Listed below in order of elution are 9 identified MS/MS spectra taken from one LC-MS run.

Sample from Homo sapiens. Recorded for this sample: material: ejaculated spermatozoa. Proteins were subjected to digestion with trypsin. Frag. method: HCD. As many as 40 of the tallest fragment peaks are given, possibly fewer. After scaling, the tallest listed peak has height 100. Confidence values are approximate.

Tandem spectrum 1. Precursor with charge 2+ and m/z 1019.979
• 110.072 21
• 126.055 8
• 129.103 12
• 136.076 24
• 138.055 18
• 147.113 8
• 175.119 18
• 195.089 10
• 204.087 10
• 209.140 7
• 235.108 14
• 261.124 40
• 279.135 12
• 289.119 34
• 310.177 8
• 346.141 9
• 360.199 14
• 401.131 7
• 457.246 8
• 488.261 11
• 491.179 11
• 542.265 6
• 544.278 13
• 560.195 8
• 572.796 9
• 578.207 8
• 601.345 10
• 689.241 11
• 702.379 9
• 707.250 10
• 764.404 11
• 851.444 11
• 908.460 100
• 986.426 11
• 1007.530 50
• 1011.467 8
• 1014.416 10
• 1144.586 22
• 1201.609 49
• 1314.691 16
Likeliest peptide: [Acetyl]-TYSDSELGHVGSYLQGQR
Probability: 99%
Modifications: acetylation on the N-terminus; Share of listed intensity explained: 70%; Taxon: Homo sapiens; Precursor neutral mass: 2037.943 Da; Order not shown by the fragments: T1-E6, G16-Q17
Assigned peaks:
mz,ion
110.07,immonium H
136.08,immonium Y
175.12,y1
195.09,int GH
279.14,a2
289.12,b2-H2O
360.20,y3
488.26,y4
491.18,b4-H2O
572.80,y10^2+
578.21,b5-H2O
601.35,y5
707.25,b6-H2O
764.40,y6
851.44,y7
908.46,y8
1007.53,y9
1011.47,precursor-NH3^2+
1014.42,b9-H2O
1144.59,y10
1201.61,y11
1314.69,y12

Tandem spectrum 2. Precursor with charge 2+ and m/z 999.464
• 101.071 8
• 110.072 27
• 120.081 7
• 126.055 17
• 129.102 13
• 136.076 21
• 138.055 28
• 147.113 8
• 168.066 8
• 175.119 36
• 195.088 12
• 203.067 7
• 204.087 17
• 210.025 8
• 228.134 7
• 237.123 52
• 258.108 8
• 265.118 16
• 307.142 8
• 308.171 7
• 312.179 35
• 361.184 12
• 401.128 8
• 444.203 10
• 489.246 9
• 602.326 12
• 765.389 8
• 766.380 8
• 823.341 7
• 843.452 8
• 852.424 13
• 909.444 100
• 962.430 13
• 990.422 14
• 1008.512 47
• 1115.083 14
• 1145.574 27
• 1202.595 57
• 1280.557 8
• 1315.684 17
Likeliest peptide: TYSDSELGHVGSYLQGQ[Deamidated]R
Probability: 98%
Modifications: deamidation on Q17; Share of listed intensity explained: 71%; Taxon: Homo sapiens; Precursor neutral mass: 1996.913 Da; Order not shown by the fragments: T1-Y2, S3-D4, S5-E6, G16-Q17
Assigned peaks:
mz,ion
101.07,immonium Q
110.07,immonium H
136.08,immonium Y
175.12,y1
195.09,int GH
203.07,int SD
237.12,a2
265.12,b2
308.17,int LGH
361.18,y3
489.25,y4
602.33,y5
765.39,y6
766.38,y14^2+
852.42,y7
909.44,y8
962.43,a9
990.42,b9
1008.51,y9
1145.57,y10
1202.60,y11
1315.68,y12

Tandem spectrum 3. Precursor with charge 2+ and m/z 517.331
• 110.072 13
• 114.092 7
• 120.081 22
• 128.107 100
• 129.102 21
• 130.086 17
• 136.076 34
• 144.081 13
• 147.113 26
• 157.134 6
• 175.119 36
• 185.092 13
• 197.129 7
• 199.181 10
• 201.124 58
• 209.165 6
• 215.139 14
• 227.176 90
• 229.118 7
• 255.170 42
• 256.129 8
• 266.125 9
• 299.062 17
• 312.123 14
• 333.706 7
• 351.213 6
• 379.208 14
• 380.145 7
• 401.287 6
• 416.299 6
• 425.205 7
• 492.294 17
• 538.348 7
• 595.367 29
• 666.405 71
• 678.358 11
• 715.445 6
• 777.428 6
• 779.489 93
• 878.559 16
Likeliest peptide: [Acetyl]-LVIAGHLLR
Probability: 99%
Modifications: acetylation on the N-terminus; Share of listed intensity explained: 59%; Taxon: Homo sapiens; Precursor neutral mass: 1032.647 Da; Order not shown by the fragments: none
Assigned peaks:
mz,ion
110.07,immonium H
128.11,a1
175.12,y1
227.18,a2
255.17,b2
266.13,int AGH
333.71,y6^2+
379.21,int IAGH
401.29,y3
538.35,y4
595.37,y5
666.41,y6
779.49,y7
878.56,y8

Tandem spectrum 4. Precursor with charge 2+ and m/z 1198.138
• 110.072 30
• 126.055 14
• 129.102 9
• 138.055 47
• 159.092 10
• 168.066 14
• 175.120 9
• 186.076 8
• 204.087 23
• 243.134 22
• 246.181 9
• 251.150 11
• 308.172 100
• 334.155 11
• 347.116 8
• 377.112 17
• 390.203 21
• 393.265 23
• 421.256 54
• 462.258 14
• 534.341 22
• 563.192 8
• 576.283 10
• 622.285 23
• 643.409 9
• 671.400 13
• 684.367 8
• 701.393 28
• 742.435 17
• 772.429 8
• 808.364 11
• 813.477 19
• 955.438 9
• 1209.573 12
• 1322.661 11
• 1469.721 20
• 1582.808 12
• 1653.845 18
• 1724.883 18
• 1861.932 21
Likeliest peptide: IGHIIHAAIFIC[Carbamidomethyl]NYAPGGTLTR
Probability: 99%
Modifications: carbamidomethylation on C12; Share of listed intensity explained: 62%; Taxon: Homo sapiens; Precursor neutral mass: 2394.261 Da; Order not shown by the fragments: I1-H3, C12-Y14, P16-T21
Assigned peaks:
mz,ion
110.07,immonium H
175.12,y1
251.15,int HI
308.17,b3
393.27,a4
421.26,b4
534.34,b5
643.41,a6
671.40,b6
684.37,y7-NH3
701.39,y7
742.44,b7
772.43,y8
813.48,b8
1209.57,y11
1322.66,y12
1469.72,y13
1582.81,y14
1653.85,y15
1724.88,y16
1861.93,y17

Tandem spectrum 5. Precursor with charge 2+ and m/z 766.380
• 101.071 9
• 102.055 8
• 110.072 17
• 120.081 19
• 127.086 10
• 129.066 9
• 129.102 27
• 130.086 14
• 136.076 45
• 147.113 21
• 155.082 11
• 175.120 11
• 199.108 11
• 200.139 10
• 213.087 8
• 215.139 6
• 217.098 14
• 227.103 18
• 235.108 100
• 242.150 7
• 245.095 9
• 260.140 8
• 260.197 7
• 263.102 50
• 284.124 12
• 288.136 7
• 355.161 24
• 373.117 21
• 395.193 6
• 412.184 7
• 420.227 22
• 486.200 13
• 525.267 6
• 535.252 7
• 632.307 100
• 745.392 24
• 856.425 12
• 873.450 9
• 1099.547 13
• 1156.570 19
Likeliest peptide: [Acetyl]-GYLGPEQLPDC[Carbamidomethyl]LK
Probability: 99%
Modifications: acetylation on the N-terminus and carbamidomethylation on C11; Share of listed intensity explained: 85%; Taxon: Homo sapiens; Precursor neutral mass: 1530.745 Da; Order not shown by the fragments: G1-Y2, P5-E6
Assigned peaks:
mz,ion
101.07,immonium Q
102.06,immonium E
127.09,int GP-CO
129.10,y1-H2O
130.09,y1-NH3
136.08,immonium Y
147.11,y1
155.08,int GP
199.11,int PE-CO
213.09,int PD
227.10,int PE
235.11,a2
242.15,int QL
245.10,b2-H2O
260.20,y2
263.10,b2
284.12,int GPE
355.16,int PEQ
373.12,int PDC[Carbamidomethyl]
412.18,int GPEQ
420.23,y3
486.20,int LPDC[Carbamidomethyl]
535.25,y4
632.31,y5
745.39,y6
856.43,y7-NH3
873.45,y7
1099.55,y9
1156.57,y10

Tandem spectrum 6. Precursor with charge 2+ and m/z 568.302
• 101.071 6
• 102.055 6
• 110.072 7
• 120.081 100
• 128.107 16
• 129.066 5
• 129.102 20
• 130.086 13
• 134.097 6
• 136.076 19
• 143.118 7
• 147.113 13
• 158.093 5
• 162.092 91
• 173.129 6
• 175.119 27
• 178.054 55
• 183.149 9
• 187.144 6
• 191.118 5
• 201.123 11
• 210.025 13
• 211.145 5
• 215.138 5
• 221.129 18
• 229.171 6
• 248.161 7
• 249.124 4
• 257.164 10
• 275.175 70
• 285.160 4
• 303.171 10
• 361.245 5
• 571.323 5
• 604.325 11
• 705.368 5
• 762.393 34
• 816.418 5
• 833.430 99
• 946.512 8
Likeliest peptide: [Acetyl]-FIAGTGC[Carbamidomethyl]LVR
Probability: 99%
Modifications: acetylation on the N-terminus and carbamidomethylation on C7; Share of listed intensity explained: 64%; Taxon: Homo sapiens; Precursor neutral mass: 1134.589 Da; Order not shown by the fragments: G6-V9
Assigned peaks:
mz,ion
101.07,int AG-CO
120.08,immonium F
129.07,int AG
158.09,y1-NH3
162.09,a1
175.12,y1
257.16,y2-NH3
275.18,a2
285.16,b2-H2O
303.17,b2
604.33,y5
705.37,y6
762.39,y7
833.43,y8
946.51,y9

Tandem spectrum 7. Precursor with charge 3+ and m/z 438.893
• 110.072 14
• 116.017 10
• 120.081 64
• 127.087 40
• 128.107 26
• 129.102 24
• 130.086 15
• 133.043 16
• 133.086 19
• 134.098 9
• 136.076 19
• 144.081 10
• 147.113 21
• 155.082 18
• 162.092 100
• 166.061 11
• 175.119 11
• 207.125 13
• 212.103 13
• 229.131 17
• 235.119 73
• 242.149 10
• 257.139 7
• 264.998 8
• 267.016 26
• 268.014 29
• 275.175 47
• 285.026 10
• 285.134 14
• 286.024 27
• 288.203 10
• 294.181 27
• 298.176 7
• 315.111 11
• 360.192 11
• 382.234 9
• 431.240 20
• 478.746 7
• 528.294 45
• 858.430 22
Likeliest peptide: [Acetyl]-FIGPGC[Carbamidomethyl]LPHFK
Probability: 99%
Modifications: acetylation on the N-terminus and carbamidomethylation on C6; Share of listed intensity explained: 69%; Taxon: Homo sapiens; Precursor neutral mass: 1313.657 Da; Order not shown by the fragments: F1-G3, G5-L7
Assigned peaks:
mz,ion
110.07,immonium H
120.08,immonium F
127.09,int GP-CO
129.10,y1-H2O
130.09,y1-NH3
133.04,immonium C(cam)
147.11,y1
155.08,int GP
162.09,a1
207.13,int PH-CO
212.10,int GPG
235.12,int PH
257.14,int HF-CO
275.18,a2
285.13,int HF
294.18,y2
315.11,int PGC[Carbamidomethyl]
360.19,b3
431.24,y3
528.29,y4
858.43,y7

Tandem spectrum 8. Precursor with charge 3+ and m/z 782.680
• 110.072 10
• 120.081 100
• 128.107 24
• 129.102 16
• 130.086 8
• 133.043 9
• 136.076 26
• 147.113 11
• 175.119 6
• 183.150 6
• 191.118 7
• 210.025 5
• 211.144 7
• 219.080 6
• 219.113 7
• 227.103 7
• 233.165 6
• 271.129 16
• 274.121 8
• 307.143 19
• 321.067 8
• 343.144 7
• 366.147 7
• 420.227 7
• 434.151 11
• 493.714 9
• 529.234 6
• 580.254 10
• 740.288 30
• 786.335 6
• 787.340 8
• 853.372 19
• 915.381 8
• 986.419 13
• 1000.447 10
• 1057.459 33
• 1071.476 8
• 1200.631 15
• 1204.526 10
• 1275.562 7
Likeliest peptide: [Acetyl]-IDYGTGHEAAFAAFLC[Carbamidomethyl]C[Carbamidomethyl]LC[Carbamidomethyl]K
Probability: 99%
Modifications: acetylation on the N-terminus, carbamidomethylation on C16, carbamidomethylation on C17 and carbamidomethylation on C19; Share of listed intensity explained: 85%; Taxon: Homo sapiens; Precursor neutral mass: 2345.018 Da; Order not shown by the fragments: I1-D2, Y3-H7
Assigned peaks:
mz,ion
110.07,immonium H
120.08,immonium F
128.11,a1
129.10,y1-H2O
130.09,y1-NH3
133.04,immonium C(cam)
136.08,immonium Y
147.11,y1
191.12,int AF-CO
219.11,int AF
271.13,b2
274.12,int LC[Carbamidomethyl]
307.14,y2
321.07,int C[Carbamidomethyl]C[Carbamidomethyl]
420.23,y3
434.15,int LC[Carbamidomethyl]C[Carbamidomethyl]
493.71,b9^2+
529.23,b10^2+
580.25,y4
740.29,y5
786.34,b7
853.37,y6
915.38,b8
986.42,b9
1000.45,y7
1057.46,b10
1071.48,y8
1204.53,b11
1275.56,b12

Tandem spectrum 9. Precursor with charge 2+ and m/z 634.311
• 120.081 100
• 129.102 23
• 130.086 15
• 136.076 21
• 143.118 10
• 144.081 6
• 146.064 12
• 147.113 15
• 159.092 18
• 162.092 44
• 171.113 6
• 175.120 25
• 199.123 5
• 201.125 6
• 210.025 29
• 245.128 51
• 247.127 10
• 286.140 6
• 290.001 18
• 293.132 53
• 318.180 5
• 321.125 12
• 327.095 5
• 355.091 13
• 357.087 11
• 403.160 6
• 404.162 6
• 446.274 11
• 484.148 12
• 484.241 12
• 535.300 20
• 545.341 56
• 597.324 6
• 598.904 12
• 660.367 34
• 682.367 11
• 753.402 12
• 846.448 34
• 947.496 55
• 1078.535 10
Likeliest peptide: [Acetyl]-FMTWDVALSR
Probability: 99%
Modifications: acetylation on the N-terminus; Share of listed intensity explained: 60%; Taxon: Homo sapiens; Precursor neutral mass: 1266.607 Da; Order not shown by the fragments: A7-S9
Assigned peaks:
mz,ion
120.08,immonium F
143.12,int VA-CO
159.09,immonium W
162.09,a1
171.11,int VA
175.12,y1
201.13,int LS
286.14,int DVA
293.13,a2
321.13,b2
403.16,int TWD
404.16,b3-H2O
446.27,y4
545.34,y5
660.37,y6
846.45,y7
947.50,y8
1078.54,y9